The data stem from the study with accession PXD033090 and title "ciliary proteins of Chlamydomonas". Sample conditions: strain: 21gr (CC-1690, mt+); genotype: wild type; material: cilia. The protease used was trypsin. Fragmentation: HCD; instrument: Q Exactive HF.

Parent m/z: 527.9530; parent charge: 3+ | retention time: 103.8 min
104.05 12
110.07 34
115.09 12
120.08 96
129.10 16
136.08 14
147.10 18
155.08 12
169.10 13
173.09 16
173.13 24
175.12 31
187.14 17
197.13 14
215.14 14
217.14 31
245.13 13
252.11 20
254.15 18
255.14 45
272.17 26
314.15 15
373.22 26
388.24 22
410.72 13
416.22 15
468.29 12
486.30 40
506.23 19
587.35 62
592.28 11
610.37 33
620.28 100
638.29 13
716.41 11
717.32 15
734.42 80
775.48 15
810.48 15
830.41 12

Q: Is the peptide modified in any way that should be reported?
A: No.

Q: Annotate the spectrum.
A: b6-H2O = 620.28, immonium F = 120.08, y6 = 734.42, y5 = 587.35, y2-NH3 = 255.14, y4 = 486.30, immonium H = 110.07, y1 = 175.12, y2 = 272.17, y3 = 373.22, int HN = 252.11, b5-H2O = 506.23, int TL-CO = 187.14, a2 = 173.09, int TL-H2O = 197.13, int TL = 215.14, b6 = 638.29, b8-H2O = 830.41, y4-H2O = 468.29, y6-H2O = 716.41

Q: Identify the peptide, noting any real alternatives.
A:
#1 EASVHNPLFTLTPR (99%)

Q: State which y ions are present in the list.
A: y1, y2, y3, y4, y5 and y6.